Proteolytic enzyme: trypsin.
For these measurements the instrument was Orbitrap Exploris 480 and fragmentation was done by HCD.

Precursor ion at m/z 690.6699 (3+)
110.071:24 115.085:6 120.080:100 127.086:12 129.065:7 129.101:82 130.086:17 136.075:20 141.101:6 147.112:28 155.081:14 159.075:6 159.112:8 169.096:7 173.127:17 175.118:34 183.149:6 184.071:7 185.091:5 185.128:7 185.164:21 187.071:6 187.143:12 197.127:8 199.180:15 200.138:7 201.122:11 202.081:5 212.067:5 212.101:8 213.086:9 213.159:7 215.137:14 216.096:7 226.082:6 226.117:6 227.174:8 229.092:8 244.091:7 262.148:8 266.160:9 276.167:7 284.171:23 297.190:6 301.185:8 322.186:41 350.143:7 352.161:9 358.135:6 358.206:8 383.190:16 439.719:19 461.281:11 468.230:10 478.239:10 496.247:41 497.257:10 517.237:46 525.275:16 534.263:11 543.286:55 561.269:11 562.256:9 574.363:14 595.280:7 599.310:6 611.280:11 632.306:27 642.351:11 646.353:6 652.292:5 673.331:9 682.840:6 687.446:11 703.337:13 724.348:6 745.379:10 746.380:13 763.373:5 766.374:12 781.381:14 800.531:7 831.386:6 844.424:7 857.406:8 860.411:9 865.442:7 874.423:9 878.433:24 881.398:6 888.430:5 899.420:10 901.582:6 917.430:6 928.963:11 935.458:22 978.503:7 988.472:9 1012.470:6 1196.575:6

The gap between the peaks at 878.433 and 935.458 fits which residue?
The two peaks differ by 57.025; this matches glycine (G), residue mass 57.021.

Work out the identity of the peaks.
147.11 (y1) | 284.17 (y2) | 496.25 (y4) | 611.28 (y5) | 781.38 (y7) | 878.43 (y8) | 439.72 (y8^2) | 935.46 (y9) | 468.23 (y9^2) | 1196.58 (y12) | 229.09 (b2) | 358.14 (b3) | 599.31 (b5) | 746.38 (b6) | 988.47 (b9) | 129.10 (y1-H2O) | 130.09 (y1-NH3) | 266.16 (y2-H2O) | 478.24 (y4-H2O) | 763.37 (y7-H2O) | 860.41 (y8-H2O) | 917.43 (y9-H2O) | 561.27 (y11-H2O^2) | 212.07 (b2-NH3) | 857.41 (b7-NH3) | 212.10 (internal-GPG) | 350.14 (internal-PDH) | 383.19 (internal-PGLD) | 110.07 (imm. H) | 120.08 (imm. F)

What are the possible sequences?
NNEKIFQGGFGPGLDPDHK
Estimated confidence: 0.99
Alternatives: nothing close

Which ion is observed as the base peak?
The ion observed at m/z 120.080 is imm. F. It represents the immonium ion of phenylalanine.

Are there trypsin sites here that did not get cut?
1, C-terminal to K4.

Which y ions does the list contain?
y1, y2, y4, y5, y7, y8, y9 and y12.

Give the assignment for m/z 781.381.
That's y7 at m/z 781.381, in other words the last 7 residues (GLDPDHK), charge 1+.